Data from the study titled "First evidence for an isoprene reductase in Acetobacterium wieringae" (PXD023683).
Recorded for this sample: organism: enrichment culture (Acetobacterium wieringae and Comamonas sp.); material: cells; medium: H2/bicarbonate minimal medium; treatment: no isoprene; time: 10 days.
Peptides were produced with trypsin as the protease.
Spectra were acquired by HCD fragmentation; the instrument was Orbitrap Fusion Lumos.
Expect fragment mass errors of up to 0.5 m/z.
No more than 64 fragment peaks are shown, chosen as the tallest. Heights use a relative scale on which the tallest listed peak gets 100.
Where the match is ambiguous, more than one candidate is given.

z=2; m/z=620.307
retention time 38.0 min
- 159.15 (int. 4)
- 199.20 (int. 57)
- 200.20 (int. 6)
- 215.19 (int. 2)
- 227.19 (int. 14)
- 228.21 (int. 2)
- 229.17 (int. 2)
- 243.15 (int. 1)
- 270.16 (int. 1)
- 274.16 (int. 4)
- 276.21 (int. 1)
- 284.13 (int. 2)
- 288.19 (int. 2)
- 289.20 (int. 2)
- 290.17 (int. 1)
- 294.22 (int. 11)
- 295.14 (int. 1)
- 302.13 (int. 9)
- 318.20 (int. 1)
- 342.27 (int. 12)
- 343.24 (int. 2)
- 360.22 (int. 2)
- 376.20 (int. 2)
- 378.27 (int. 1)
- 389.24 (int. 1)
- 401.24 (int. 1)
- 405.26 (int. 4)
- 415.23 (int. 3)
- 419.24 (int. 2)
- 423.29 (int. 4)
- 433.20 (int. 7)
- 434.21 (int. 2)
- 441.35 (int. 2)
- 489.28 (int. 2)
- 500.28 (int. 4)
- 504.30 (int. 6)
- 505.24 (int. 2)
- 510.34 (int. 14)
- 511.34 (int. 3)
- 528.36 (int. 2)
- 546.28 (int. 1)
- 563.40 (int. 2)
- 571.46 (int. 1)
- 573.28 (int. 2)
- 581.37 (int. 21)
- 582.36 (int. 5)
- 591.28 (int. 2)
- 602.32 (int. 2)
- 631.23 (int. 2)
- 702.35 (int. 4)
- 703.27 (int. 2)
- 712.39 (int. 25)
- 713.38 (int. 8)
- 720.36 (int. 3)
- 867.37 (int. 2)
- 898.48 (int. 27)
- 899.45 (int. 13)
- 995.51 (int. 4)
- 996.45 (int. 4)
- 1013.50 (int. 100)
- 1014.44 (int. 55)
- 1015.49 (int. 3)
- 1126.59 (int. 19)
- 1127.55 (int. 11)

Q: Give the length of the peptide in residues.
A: It has 10 residues.

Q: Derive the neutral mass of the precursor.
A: A neutral mass of 1238.599 Da follows from (m/z − 1.00728) × 2.

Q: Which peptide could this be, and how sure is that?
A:
- IIDWMASEFK - 99%

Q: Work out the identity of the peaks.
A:
| m/z | ion |
|---|---|
| 159.15 | imm W |
| 199.20 | a2 |
| 227.19 | b2 |
| 294.22 | y2 |
| 342.27 | b3 |
| 405.26 | y3-H2O |
| 423.29 | y3 |
| 500.28 | a4 |
| 510.34 | y4 or b4-H2O |
| 581.37 | y5 |
| 582.36 | y5 M+1 |
| 702.35 | a6 |
| 712.39 | y6 |
| 713.38 | y6 M+1 |
| 898.48 | y7 |
| 899.45 | y7 M+1 |
| 995.51 | y8-H2O |
| 1013.50 | y8 |
| 1014.44 | y8 M+1 |
| 1126.59 | y9 |
| 1127.55 | y9 M+1 |

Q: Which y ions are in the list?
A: y2, y3, y5, y6, y7, y8 and y9.